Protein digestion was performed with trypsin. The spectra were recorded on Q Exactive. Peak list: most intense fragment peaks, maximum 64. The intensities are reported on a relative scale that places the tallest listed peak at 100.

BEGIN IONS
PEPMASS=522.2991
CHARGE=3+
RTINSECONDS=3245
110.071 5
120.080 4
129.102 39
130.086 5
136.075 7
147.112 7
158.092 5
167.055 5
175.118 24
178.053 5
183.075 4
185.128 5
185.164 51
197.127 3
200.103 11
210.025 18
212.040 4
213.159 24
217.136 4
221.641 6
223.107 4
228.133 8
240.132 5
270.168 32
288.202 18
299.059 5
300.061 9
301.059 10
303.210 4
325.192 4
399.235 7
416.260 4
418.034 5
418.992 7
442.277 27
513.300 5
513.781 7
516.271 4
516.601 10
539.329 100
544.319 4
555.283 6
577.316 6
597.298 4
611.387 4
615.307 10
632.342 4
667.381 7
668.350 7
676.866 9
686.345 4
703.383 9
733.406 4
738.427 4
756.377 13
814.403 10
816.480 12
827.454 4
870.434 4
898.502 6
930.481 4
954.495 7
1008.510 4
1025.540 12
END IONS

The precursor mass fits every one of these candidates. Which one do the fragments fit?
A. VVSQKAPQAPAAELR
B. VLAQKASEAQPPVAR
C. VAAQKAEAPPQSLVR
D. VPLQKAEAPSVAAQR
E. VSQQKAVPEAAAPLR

Option: B; peptide: VLAQKASEAQPPVAR. Counting the matched b and y ions gives 3 for A, 17 for B, 2 for C, 4 for D and 3 for E.

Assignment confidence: 0.99
Labelled peaks:
- y1, 175.118
- y4, 442.277
- y4^2, 221.641
- y5, 539.329
- y5^2, 270.168
- y6, 667.381
- y7, 738.427
- y9, 954.495
- y10, 1025.540
- y11^2, 577.316
- y13^2, 676.866
- y14^2, 733.406
- b2, 213.159
- b6, 611.387
- b8, 827.454
- b9, 898.502
- b10^2, 513.781
- y1-NH3, 158.092
- y10-NH3, 1008.510
- y12-H2O^2, 632.342
- y13-NH3^2, 668.350
- a2, 185.164
- internal-LA, 185.128
- internal-PV, 197.127
- internal-AQ, 200.103
- internal-AQKA, 399.235